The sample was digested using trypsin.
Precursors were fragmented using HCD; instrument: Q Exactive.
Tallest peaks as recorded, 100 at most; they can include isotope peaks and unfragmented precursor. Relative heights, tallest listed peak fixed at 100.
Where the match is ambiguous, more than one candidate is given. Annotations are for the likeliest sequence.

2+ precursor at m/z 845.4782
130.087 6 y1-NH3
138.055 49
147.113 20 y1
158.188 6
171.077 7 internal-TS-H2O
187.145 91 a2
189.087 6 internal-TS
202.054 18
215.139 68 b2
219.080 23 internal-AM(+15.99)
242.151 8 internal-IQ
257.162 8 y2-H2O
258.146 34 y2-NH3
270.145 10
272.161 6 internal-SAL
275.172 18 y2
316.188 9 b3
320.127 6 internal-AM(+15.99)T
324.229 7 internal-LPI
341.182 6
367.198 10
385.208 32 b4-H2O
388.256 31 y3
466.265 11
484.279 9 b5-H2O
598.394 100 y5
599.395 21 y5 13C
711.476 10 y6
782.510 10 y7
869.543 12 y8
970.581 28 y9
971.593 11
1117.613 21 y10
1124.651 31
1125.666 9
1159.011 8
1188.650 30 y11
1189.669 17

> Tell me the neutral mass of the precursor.
1688.942 Da = 2 × (m/z − 1.00728).

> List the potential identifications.
TITSVAM(+15.99)TSALPIIQK
Probability: 0.99
Could also be: -

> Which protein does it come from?
Perilipin-2 (PLIN2, Q99541, Homo sapiens), residues 56 to 71.

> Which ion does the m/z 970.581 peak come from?
The ion at m/z 970.581 is y9, corresponding to the last 9 residues (TSALPIIQK), charge 1+.

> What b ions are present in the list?
b2 and b3.